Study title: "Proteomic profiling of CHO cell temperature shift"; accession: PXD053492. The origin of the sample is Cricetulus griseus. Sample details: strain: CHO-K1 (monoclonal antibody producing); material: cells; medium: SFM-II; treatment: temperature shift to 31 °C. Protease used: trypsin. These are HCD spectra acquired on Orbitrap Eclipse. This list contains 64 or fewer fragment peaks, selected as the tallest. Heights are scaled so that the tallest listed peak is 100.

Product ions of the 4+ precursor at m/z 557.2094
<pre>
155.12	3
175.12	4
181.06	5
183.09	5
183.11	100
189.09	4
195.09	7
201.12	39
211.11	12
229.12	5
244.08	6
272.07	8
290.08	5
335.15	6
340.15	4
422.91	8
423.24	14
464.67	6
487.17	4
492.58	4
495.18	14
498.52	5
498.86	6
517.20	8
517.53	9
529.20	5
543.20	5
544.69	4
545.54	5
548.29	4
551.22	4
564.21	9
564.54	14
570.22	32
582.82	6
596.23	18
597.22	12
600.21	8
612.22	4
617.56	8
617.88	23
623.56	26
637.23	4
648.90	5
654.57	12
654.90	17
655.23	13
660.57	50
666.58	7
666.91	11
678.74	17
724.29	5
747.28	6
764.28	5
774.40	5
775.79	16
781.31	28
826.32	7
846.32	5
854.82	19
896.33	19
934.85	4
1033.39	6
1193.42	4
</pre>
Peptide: EVEC(+57.02)GTGHYC(+57.02)HDGQTC(+57.02)C(+57.02)R - 99%
Modified residues: carbamidomethylation on C4, carbamidomethylation on C10, carbamidomethylation on C16 and carbamidomethylation on C17; Matched intensity: 52%; Cleavages seen: 16 of 17; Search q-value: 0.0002; Protein: Progranulin (Grn, A0A8C2QF35); Taxon: Cricetulus griseus; Measured neutral mass: 2224.808 Da; Termini: one end was not made by the enzyme; Residues the ladder does not order: E1-V2
Labelled peaks: 175.12 = y1, 195.09 = GH internal, 201.12 = a2, 211.11 = b2-H2O, 229.12 = b2, 272.07 = EC(+57.02)-H2O internal, 290.08 = EC(+57.02) internal, 335.15 = y2, 340.15 = b3-H2O, 495.18 = y3, 498.52 = y11^3, 498.86 = y11^3 M+1, 517.20 = b9^2, 517.53 = y12^3, 551.22 = y13^3, 570.22 = y14^3, 596.23 = y4, 597.22 = b10^2, 623.56 = y15^3, 666.58 = y16^3, 666.91 = y16^3 M+1, 678.74 = y10^2, 724.29 = y5, 747.28 = y11^2, 764.28 = y6-NH3, 775.79 = y12^2, 781.31 = y6, 826.32 = y13^2, 846.32 = y14-NH3^2, 854.82 = y14^2, 896.33 = y7, 934.85 = y15^2, 1033.39 = b9, 1193.42 = b10